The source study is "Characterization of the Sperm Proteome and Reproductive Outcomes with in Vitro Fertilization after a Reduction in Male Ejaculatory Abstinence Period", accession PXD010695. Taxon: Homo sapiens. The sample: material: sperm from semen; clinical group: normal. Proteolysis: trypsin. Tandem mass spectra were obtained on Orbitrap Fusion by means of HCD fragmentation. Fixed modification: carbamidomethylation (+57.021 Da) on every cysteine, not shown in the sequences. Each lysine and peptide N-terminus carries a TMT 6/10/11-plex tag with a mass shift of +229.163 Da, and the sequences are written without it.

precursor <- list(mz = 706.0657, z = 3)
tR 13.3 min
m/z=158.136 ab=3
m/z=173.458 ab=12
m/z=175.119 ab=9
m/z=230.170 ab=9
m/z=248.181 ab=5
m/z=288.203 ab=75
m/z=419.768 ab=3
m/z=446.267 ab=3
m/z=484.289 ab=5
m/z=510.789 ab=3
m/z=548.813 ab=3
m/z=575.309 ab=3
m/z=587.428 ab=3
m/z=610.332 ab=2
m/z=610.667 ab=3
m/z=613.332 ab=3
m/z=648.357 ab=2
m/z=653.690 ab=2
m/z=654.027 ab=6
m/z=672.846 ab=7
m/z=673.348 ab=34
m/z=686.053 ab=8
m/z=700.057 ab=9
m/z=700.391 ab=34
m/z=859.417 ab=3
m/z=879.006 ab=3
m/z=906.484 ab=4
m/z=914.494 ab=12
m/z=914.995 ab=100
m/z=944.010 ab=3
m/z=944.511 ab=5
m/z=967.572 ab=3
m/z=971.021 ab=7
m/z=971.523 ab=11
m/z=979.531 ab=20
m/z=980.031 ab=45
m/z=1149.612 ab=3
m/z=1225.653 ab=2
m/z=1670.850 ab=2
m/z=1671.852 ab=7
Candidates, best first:
1) KNHEEEMKDLR: 99%
Backbone bonds with an ion: 7 of 10
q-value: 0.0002
Protein: Keratin, type I cytoskeletal 10 (KRT10, P13645)
Protein positions: 285-295
Species: Homo sapiens
Peaks accounted for: 175.119: y1; 230.170: intact tag; 288.203: y2; 419.768: b3²⁺; 446.267: y5²⁺; 484.289: b4²⁺; 510.789: y6²⁺; 548.813: b5²⁺; 575.309: y7²⁺; 587.428: b1; 613.332: b6²⁺; 700.057: parent-H2O³⁺; 700.391: parent-NH3³⁺; 906.484: b9-NH3²⁺; 914.995: b9²⁺; 967.572: b4; 1149.612: y7; 1225.653: b6